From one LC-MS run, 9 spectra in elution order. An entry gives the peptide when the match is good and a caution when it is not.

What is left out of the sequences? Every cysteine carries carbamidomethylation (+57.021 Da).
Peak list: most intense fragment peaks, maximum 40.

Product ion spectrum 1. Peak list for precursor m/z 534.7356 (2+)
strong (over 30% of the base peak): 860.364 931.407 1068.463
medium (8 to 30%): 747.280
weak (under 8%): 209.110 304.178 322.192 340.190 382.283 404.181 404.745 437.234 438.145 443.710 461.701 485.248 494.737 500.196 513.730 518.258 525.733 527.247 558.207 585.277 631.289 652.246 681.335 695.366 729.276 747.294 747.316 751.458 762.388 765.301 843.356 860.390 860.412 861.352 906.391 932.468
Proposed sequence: HALSY[Phospho]NQR 0.99
Precursor error: +1.6 ppm
Share of listed intensity explained: 73%
Measured neutral mass: 1067.457 Da
Fragment matches: b3-H2O = 304.178, parent-H2O^2 = 525.733, b5 = 652.246, y5-H2O = 729.276, y5 = 747.280, y6 = 860.364, y7 = 931.407, parent = 1068.463

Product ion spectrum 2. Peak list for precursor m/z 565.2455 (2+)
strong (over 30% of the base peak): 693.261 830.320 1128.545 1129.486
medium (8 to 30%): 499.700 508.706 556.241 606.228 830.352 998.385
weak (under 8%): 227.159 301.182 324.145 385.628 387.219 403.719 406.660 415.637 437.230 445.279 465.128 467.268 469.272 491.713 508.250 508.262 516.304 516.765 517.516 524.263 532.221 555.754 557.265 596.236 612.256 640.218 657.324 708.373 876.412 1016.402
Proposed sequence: IWHSSTY[Phospho]R 0.98
Precursor error: +1.0 ppm
Share of listed intensity explained: 69%
Measured neutral mass: 1128.476 Da
Fragment matches: int. WH = 324.145, y6-H2O^2 = 406.660, b3 = 437.230, y7-H2O^2 = 499.700, y7^2 = 508.706, b4 = 524.263, parent-H2O^2 = 556.241, y4 = 606.228, y5 = 693.261, y6 = 830.320, y7-H2O = 998.385, y7 = 1016.402, parent = 1129.486

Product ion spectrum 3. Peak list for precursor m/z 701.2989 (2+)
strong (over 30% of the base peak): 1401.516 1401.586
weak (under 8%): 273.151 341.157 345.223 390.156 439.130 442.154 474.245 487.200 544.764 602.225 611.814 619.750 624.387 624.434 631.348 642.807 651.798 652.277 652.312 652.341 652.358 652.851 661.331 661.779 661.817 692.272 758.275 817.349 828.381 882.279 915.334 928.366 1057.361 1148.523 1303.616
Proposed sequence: [Gln->pyro-Glu]-QSNETY[Phospho]RDAVR 0.50; [Gln->pyro-Glu]-QSNET[Phospho]YRDAVR 0.05
Same sequence; the site is what is uncertain.
Measured neutral mass: 1400.583 Da
Fragment matches, assuming the first: y3 = 345.223, b4 = 442.154, parent-H3PO4^2 = 652.312, b8 = 1057.361, parent = 1401.586

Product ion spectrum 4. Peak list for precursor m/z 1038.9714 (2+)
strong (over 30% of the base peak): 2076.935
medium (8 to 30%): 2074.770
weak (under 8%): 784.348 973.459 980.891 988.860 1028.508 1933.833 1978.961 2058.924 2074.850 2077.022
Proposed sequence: NSVQT[Phospho]PVENSTNSQHQVK 0.35; NS[Phospho]VQTPVENSTNSQHQVK 0.15
Same sequence; the site is what is uncertain.
Measured neutral mass: 2075.928 Da
Fragment matches, assuming the first: y9 = 1028.508, parent = 2076.935

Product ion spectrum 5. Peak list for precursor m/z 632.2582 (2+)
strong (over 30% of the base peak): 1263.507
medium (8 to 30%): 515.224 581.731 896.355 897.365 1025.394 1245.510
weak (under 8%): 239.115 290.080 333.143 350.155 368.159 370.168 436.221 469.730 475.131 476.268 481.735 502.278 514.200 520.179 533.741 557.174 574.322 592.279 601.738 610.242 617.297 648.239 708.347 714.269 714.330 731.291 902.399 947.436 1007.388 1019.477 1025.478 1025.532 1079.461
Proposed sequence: THEFTEY[Phospho]TR 0.99
Precursor error: +3.9 ppm
Share of listed intensity explained: 62%
Measured neutral mass: 1262.502 Da
Fragment matches: b2 = 239.115, b3 = 368.159, b4 = 515.224, y8^2 = 581.731, y4 = 648.239, y6 = 896.355, y6 13C = 897.365, y7-H2O = 1007.388, y7 = 1025.394, parent = 1263.507

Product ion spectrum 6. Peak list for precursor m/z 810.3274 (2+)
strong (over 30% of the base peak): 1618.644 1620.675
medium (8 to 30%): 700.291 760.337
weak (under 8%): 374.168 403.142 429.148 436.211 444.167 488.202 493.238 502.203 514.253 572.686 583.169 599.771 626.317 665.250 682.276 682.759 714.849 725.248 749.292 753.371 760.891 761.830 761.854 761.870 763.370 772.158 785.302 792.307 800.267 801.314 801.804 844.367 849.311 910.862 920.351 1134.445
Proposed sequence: GTSQYYPSY[Phospho]SGSSR 0.25; GTSQYYPS[Phospho]YSGSSR 0.15; GTSQYYPSYSGS[Phospho]SR 0.10; GTSQYYPSYSGSS[Phospho]R 0.10
Same sequence; the site is what is uncertain.
Measured neutral mass: 1618.640 Da
Fragment matches, assuming the first: b4 = 374.168, y7-H2O^2 = 403.142, y5 = 493.238, b6-H2O = 682.276, b6 = 700.291, parent-H2O^2 = 801.314, parent-NH3^2 = 801.804, y8 = 920.351

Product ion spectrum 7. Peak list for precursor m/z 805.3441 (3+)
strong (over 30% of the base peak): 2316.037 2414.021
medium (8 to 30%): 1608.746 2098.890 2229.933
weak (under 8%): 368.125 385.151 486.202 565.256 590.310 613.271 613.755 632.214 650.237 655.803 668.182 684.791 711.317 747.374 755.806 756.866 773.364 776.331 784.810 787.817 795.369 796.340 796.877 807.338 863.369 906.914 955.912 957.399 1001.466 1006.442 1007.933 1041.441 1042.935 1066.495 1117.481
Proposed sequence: SPMSTNSSVHTGS[Phospho]DVEQDAEKK 0.60; SPMSTNS[Phospho]SVHTGSDVEQDAEKK 0.15; SPMSTNSS[Phospho]VHTGSDVEQDAEKK 0.10; SPMSTNSSVHT[Phospho]GSDVEQDAEKK 0.05
Same sequence; the site is what is uncertain.
Measured neutral mass: 2413.010 Da
Fragment matches, assuming the first: b4-H2O = 385.151, b5-H2O = 486.202, b11^2 = 565.256, y5 = 590.310, y12-H2O^2 = 684.791, y21^3 = 776.331, y17-H3PO4^2 = 906.914, y17^2 = 955.912, y18^2 = 1006.442, y19-NH3^2 = 1041.441, y20-H3PO4^2 = 1066.495, y19 = 2098.890, y20 = 2229.933, parent = 2414.021

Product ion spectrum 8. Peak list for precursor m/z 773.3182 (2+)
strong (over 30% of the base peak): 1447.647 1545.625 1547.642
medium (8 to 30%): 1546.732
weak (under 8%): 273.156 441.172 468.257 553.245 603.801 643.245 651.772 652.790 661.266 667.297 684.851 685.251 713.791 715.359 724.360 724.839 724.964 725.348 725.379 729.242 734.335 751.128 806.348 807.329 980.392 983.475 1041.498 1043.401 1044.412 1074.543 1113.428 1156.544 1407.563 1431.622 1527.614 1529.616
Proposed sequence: RES[Phospho]LSTSSDLY[Phospho]K 0.45
Measured neutral mass: 1544.622 Da
Fragment matches: b4-H3PO4 = 468.257, y8 = 980.392, b9 = 1043.401, b9 13C = 1044.412, parent = 1545.625

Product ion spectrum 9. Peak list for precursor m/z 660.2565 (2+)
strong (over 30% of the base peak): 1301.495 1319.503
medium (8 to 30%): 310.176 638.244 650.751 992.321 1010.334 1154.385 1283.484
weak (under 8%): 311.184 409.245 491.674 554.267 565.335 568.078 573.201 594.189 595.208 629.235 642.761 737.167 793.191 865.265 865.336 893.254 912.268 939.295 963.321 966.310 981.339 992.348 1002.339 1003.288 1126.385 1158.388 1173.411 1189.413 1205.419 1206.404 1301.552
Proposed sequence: LGEGS[Phospho]Y[Phospho]GSVYK 0.75; LGEGSY[Phospho]GS[Phospho]VYK 0.15; LGEGS[Phospho]YGS[Phospho]VYK 0.05
Same sequence; the site is what is uncertain.
Measured neutral mass: 1318.498 Da
Fragment matches, assuming the first: y2 = 310.176, y3 = 409.245, y7-H3PO4 = 865.336, b8-H2O = 893.254, y7 = 963.321, b9-H2O = 992.321, y8-H2O = 1002.339, b9 = 1010.334, b10 = 1173.411, y10 = 1206.404, parent = 1319.503

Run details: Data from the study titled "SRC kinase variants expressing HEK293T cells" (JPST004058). Source organism: Homo sapiens. Experimental condition: strain: HEK293T; material: cell lysate; extract: TiO2 phosphopeptide enrichment. Proteolysis was carried out with trypsin.